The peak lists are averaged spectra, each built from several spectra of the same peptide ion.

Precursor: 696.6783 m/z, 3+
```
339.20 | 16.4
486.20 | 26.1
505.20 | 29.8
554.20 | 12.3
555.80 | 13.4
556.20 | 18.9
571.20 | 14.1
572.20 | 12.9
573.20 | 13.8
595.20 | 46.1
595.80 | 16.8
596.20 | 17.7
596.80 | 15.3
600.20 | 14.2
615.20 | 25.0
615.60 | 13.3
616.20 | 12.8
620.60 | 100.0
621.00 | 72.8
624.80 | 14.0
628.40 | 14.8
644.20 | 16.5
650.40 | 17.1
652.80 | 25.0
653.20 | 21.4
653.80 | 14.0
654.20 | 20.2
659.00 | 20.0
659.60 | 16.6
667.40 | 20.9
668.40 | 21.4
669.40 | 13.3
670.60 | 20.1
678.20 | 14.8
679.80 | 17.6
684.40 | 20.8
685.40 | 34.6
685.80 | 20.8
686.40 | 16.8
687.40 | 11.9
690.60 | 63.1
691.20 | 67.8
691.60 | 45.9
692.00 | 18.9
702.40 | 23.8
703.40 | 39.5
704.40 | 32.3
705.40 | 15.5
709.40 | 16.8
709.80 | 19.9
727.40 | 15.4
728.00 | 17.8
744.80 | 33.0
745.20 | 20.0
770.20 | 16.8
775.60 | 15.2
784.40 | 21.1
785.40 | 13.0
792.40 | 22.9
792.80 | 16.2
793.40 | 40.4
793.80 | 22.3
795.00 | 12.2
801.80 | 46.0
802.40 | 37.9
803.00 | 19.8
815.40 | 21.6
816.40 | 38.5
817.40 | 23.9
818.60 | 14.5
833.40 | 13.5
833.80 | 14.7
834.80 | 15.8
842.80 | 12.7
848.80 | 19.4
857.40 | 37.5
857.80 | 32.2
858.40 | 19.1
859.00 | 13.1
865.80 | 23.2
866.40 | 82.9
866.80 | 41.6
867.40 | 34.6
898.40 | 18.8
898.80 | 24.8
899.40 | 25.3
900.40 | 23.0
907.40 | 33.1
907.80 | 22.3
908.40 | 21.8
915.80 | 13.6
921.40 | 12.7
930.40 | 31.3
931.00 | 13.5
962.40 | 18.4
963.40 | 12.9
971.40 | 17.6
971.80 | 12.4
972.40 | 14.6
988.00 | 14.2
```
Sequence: LDKENAIDRAEQAETEQK
Confidence: 99%
Molecular formula: C85H142N26O35
Calculated mass: 2087.0131 Da
Explained intensity: 31%
Residues whose order the peaks leave open: R9-A10, Q12-A13, T15-E16
Explained peaks: 620.60 (y16+++), 866.40 (y15++), 690.60 (parent-H2O+++), 595.20 (y10++), 801.80 (y14++), 907.40 (b16++), 744.80 (y13++), 930.40 (y16++), 505.20 (y4), 486.20 (b4), 899.40 (b8), 652.80 (y11++), 792.40 (b14++), 784.40 (b7), 962.40 (y8), 728.00 (b13++), 971.40 (b17++), 709.40 (y12++), 628.40 (b11++), 600.20 (b5), 988.00 (y17++), 833.40 (y7), 785.40 (b7 13C), 963.40 (y8 13C)

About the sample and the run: The biological source of the sample is Danio rerio. Which fragmentation method? CID. MS2 resolution: low (0.5 m/z tolerance).